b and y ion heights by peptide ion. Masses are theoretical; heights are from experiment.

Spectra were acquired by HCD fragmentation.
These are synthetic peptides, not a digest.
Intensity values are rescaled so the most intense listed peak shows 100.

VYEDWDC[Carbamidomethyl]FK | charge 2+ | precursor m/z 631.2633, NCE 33
147.113 8 y(1)
263.139 46 b(2)
294.181 15 y(2)
378.163 1 y(5)(2+)
392.182 3 b(3)
454.212 46 y(3)
507.209 3 b(4)
569.239 34 y(4)
581.729 3 y(8)(2+)
755.318 47 y(5)
870.345 60 y(6)
999.388 100 y(7)
1162.451 37 y(8)

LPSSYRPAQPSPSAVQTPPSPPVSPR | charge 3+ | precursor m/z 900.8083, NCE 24
175.119 5 y(1)
211.144 8 b(2)
272.172 5 y(2)
326.692 9 y(6)(2+)
359.204 7 y(3)
467.261 100 y(9)(2+)
517.785 9 y(10)(2+)
549.291 5 b(10)(2+)
652.378 12 y(6)
704.373 19 b(6)
720.367 8 b(14)(2+)
758.910 10 y(15)(2+)
769.902 10 b(15)(2+)
833.931 13 b(16)(2+)
836.462 12 y(8)
850.952 11 y(17)(2+)
884.455 32 b(17)(2+)
933.515 92 y(9)
1000.521 32 b(9)
1034.563 23 y(10)
1162.621 13 y(11)
1184.606 15 b(11)
1767.902 11 b(17)

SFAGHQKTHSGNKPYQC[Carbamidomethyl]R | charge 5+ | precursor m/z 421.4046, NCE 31
175.119 9 y(1)
235.108 18 b(2)
335.150 17 y(2)
362.166 37 y(5)(2+)
416.196 19 y(10)(3+)
426.213 9 y(6)(2+)
463.208 43 y(3)
492.577 11 y(12)(3+)
511.745 16 y(8)(2+)
535.263 11 y(13)(3+)
555.261 51 y(9)(2+)
580.950 12 y(14)(3+)
599.957 17 y(15)(3+)
623.636 11 y(16)(3+)
623.791 15 y(10)(2+)
626.271 39 y(4)
674.315 17 y(11)(2+)
723.324 100 y(5)

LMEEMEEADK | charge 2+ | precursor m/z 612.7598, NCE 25
147.113 2 y(1)
245.132 30 b(2)
262.140 3 y(2)
333.177 5 y(3)
361.655 1 y(6)(2+)
374.174 7 b(3)
462.219 6 y(4)
490.698 2 y(8)(2+)
503.217 4 b(4)
556.218 10 y(9)(2+)
591.262 9 y(5)
634.258 1 b(5)
722.303 17 y(6)
763.300 1 b(6)
851.345 24 y(7)
963.380 2 b(8)
980.388 100 y(8)
1078.407 1 b(9)
1111.428 20 y(9)

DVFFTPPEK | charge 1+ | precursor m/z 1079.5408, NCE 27
215.103 1 b(2)
276.155 1 y(2)
362.171 5 b(3)
373.208 3 y(3)
470.261 100 y(4)
509.239 3 b(4)
571.309 12 y(5)
610.287 4 b(5)
707.340 2 b(6)
718.377 3 y(6)
804.393 1 b(7)
865.445 3 y(7)
933.435 1 b(8)
964.514 3 y(8)

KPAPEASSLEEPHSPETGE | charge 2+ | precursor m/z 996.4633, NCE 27
226.155 13 b(2)
297.192 31 b(3)
306.130 7 y(3)
523.287 8 b(5)
532.225 100 y(5)
594.325 9 b(6)
619.257 37 y(6)
681.357 7 b(7)
687.338 16 b(13)(2+)
730.854 35 b(14)(2+)
756.316 6 y(7)
768.389 3 b(8)
843.902 30 b(16)(2+)
848.371 22 y(16)(2+)
853.369 80 y(8)
881.473 6 b(9)
883.889 12 y(17)(2+)
894.426 27 b(17)(2+)
922.937 22 b(18)(2+)
932.416 28 y(18)(2+)
982.411 12 y(9)
1010.515 18 b(10)
1111.454 4 y(10)
1139.558 64 b(11)
1224.538 5 y(11)
1236.611 3 b(12)
1373.670 12 b(13)
1398.602 4 y(13)
1460.702 18 b(14)

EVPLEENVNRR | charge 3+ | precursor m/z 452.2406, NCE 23
175.119 1 y(1)
229.118 5 b(2)
329.691 1 y(5)(2+)
394.212 2 y(6)(2+)
458.733 9 y(7)(2+)
515.275 11 y(8)(2+)
563.802 100 y(9)(2+)
613.336 1 y(10)(2+)
658.374 1 y(5)

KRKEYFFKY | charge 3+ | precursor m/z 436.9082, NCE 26
182.081 81 y(1)
207.153 2 b(3)(2+)
271.674 7 b(4)(2+)
285.203 3 b(2)
302.660 4 y(4)(2+)
310.176 13 y(2)
353.206 18 b(5)(2+)
384.192 3 y(5)(2+)
413.298 4 b(3)
426.740 23 b(6)(2+)
457.245 16 y(3)
500.274 67 b(7)(2+)
512.761 2 y(7)(2+)
542.341 6 b(4)
564.322 100 b(8)(2+)
590.811 8 y(8)(2+)
604.313 18 y(4)
705.404 7 b(5)
767.376 6 y(5)
852.473 16 b(6)
999.541 33 b(7)

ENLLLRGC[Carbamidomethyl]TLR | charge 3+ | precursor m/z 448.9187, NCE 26
175.119 3 y(1)
244.093 5 b(2)
288.203 1 y(2)
357.177 1 b(3)
381.706 28 y(6)(2+)
389.251 2 y(3)
438.248 100 y(7)(2+)
494.790 67 y(8)(2+)
549.281 1 y(4)
551.332 36 y(9)(2+)
606.303 4 y(5)
608.353 6 y(10)(2+)

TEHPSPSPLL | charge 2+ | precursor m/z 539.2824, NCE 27
132.102 32 y(1)
231.098 1 b(2)
245.186 4 y(2)
325.151 1 b(6)(2+)
342.239 45 y(3)
368.156 14 b(3)
368.667 7 b(7)(2+)
417.193 100 b(8)(2+)
429.271 1 y(4)
473.735 32 b(9)(2+)
526.324 3 y(5)
552.241 8 b(5)
613.356 1 y(6)
649.294 2 b(6)
710.408 3 y(7)
736.326 94 b(7)
833.379 1 b(8)
847.467 1 y(8)
946.463 55 b(9)

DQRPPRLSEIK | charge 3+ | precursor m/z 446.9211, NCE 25
147.113 12 y(1)
244.093 1 b(2)
260.197 27 y(2)
375.704 1 b(6)(2+)
400.194 2 b(3)
421.758 1 y(7)(2+)
432.246 1 b(7)(2+)
470.285 5 y(8)(2+)
475.762 2 b(8)(2+)
476.271 1 y(4)
540.283 100 b(9)(2+)
589.356 1 y(5)
596.825 29 b(10)(2+)

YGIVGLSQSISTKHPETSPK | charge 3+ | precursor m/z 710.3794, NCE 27
147.113 2 y(1)
221.092 12 b(2)
244.166 3 y(2)
334.176 29 b(3)
398.203 2 y(7)(2+)
432.245 3 y(4)
433.245 10 b(4)
490.266 3 b(5)
556.291 2 y(10)(2+)
603.350 3 b(6)
656.349 8 y(12)(2+)
658.341 6 y(6)
720.378 4 y(13)(2+)
763.894 25 y(14)(2+)
795.400 5 y(7)
820.436 15 y(15)(2+)
848.947 100 y(16)(2+)
849.446 87 b(16)(2+)
898.481 69 y(17)(2+)
955.023 6 y(18)(2+)
983.534 12 y(19)(2+)
1111.574 3 y(10)
1311.690 1 y(12)

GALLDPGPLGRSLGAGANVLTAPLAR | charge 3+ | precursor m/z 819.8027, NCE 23
129.066 1 b(2)
175.119 1 y(1)
242.150 30 b(3)
355.234 12 b(4)
371.235 1 y(7)(2+)
456.293 8 y(4)
470.261 23 b(5)
477.790 1 y(9)(2+)
524.301 1 b(11)(2+)
527.330 7 y(5)
567.314 1 b(6)
567.817 1 b(12)(2+)
605.849 1 y(13)(2+)
624.335 8 b(7)
628.378 19 y(6)
652.870 1 b(14)(2+)
688.388 3 b(15)(2+)
716.899 2 b(16)(2+)
741.462 27 y(7)
752.418 5 b(17)(2+)
809.439 6 b(18)(2+)
812.468 5 y(17)(2+)
834.472 1 b(9)
840.530 5 y(8)
858.973 15 b(19)(2+)
915.515 5 b(20)(2+)
917.536 7 y(19)(2+)
946.047 5 y(20)(2+)
954.573 6 y(9)
966.039 2 b(21)(2+)
994.574 100 y(21)(2+)
1001.558 1 b(22)(2+)
1025.610 1 y(10)
1052.087 25 y(22)(2+)
1082.632 3 y(11)
1108.629 5 y(23)(2+)
1165.171 1 y(24)(2+)
1210.690 2 y(13)
1247.711 2 b(13)
1304.732 1 b(14)
1375.769 1 b(15)
1503.828 1 b(17)